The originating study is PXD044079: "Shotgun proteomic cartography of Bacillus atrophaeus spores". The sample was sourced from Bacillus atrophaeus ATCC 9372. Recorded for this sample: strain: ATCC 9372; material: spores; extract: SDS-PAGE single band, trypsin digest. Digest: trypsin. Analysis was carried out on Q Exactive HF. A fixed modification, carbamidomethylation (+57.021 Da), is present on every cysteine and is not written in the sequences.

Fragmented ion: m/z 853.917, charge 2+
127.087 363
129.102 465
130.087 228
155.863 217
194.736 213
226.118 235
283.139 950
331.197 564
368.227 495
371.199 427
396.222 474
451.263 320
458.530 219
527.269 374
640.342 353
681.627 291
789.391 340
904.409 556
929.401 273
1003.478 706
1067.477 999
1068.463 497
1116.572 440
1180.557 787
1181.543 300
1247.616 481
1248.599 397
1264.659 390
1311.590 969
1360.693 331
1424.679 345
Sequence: GPQIMLYDASM(ox)ISHK - 0.99
Backbone bonds with an ion: 7 of 14; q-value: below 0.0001; Observed mass: 1705.819 Da; Order not fixed by the main ion series: G1-Q3, A9-I12, S13-K15
Assignments: y9 (1067.477); y11 (1311.590); b3 (283.139); y10 (1180.557); y9-64 (1003.478); y8 (904.409); a4 (368.227); b4 (396.222); y1-18 (129.102); y3 (371.199); b5 (527.269); a2 (127.087); b6 (640.342); y12 (1424.679); y7 (789.391); int(PQ) (226.118); y1-17 (130.087)